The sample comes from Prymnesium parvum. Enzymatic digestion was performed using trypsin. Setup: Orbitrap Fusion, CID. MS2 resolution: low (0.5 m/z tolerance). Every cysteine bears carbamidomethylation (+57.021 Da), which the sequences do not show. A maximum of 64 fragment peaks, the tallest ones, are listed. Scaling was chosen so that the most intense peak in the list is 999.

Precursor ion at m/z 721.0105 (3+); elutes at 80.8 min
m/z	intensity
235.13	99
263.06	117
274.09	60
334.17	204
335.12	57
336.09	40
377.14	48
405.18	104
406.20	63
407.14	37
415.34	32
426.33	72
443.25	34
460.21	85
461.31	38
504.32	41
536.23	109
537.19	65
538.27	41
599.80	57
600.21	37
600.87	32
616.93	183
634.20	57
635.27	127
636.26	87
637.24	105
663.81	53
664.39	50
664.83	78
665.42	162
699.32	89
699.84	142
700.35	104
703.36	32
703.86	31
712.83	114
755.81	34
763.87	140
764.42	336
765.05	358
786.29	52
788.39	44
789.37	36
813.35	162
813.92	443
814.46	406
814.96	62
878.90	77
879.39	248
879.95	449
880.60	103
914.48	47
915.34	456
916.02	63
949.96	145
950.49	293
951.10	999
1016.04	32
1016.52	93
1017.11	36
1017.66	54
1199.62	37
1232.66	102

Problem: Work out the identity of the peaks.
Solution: 235.13 a2; 263.06 b2; 334.17 b3; 377.14 a4; 405.18 b4; 536.23 b5; 599.80 y12^2+; 635.27 b6; 663.81 y13^2+; 699.84 y14^2+; 763.87 y15^2+; 788.39 y8; 813.35 y16^2+; 879.39 y17^2+; 949.96 y19^2+

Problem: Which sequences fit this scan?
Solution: MMAAMVEAQPSLIGTTHGGMK [firm]

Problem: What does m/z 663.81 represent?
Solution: The peak at m/z 663.81 is y13^2+: the last 13 residues (QPSLIGTTHGGMK), charge 2+.

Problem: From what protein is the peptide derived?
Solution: phosphoglucomutase (alpha-D-glucose-1,6-bisphosphate-dependent) (AB1Y20_004914, A0AB34J0L0), residues 490 to 510.

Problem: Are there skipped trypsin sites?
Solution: Zero.